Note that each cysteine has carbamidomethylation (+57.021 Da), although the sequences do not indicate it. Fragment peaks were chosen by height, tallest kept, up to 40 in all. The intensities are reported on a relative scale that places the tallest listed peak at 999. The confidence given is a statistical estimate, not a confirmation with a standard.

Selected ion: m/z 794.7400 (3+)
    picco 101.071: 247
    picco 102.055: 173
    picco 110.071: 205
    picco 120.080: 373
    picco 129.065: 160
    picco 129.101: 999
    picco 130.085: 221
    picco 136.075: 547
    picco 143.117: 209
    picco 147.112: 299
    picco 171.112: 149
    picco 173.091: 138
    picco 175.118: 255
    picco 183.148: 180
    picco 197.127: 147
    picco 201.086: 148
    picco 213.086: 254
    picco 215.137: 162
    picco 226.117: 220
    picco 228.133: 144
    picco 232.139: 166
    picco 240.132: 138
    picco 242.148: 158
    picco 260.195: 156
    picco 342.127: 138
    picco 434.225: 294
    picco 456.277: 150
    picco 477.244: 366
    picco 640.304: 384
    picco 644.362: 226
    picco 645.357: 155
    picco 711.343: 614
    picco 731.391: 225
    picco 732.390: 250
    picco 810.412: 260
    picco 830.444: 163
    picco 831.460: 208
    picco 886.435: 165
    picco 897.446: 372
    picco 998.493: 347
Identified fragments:
- y_1, 147.112
- y_2, 260.195
- y_4, 477.244
- y_5, 640.304
- y_6, 711.343
- y_7, 810.412
- y_8, 897.446
- y_9, 998.493
- b_4, 456.277
- b_8, 886.435
- y_1-H2O, 129.101
- y_1-NH3, 130.085
- b_2-H2O, 226.117
- int VA-CO, 143.117
- int VA, 171.112
- int TA, 173.091
- int LT-H2O, 197.127
- int AE, 201.086
- int LT, 215.137
- int LN, 228.133
- Imm-Q, 101.071
- Imm-E, 102.055
- Imm-Y, 136.075
ID: DKVLTAEELNAAQTSVAYGCIK with an M+1 precursor
Estimated probability: 85%
PTMs: only the fixed ones | Chemical formula: C102H169N27O36S | Theoretical neutral mass: 2380.1944 Da | Share of listed intensity explained: 65% | Source protein: Arginine--tRNA ligase, cytoplasmic (RARS1, P54136) | Position in protein: 483-504 | Observed mass: 2381.198 Da (M+1 peak)

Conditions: Taxon: Homo sapiens. Sample conditions: strain: HUVEC (primary human umbilical vein endothelial cells); material: endothelial cells; treatment: interleukin 1-beta; extract: nuclear protein fraction; method: label-free DDA, Q Exactive. Digestion of the proteins employed trypsin. Fragmented using HCD.